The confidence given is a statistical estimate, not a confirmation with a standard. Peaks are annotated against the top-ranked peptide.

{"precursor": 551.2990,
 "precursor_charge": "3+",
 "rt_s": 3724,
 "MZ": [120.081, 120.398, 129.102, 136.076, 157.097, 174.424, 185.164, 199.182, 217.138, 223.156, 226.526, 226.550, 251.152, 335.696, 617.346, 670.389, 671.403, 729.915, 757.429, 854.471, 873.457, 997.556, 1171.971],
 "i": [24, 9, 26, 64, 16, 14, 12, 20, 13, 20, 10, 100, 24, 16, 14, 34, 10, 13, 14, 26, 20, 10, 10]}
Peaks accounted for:
* 670.389 = y6
* 335.696 = y6^2
* 757.429 = y7 +S
* 854.471 = y8 +P
* 251.152 = b2 +HI
* 617.346 = b6-H2O
* 223.156 = a2
* 136.076 = immonium Y
Peptide: HIPLSSYPSPADVLR (90%)
Modified residues: none
Molecular formula: C75H118N20O22
Calculated monoisotopic mass: 1650.8730 Da
Bond coverage: 4 of 14
Neutral mass: 1650.875 Da

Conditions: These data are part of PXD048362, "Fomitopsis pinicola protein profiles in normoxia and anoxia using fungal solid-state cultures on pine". This sample is of Fomitopsis pinicola origin. The sample was digested using trypsin. The instrument in this experiment was Orbitrap Exploris 480.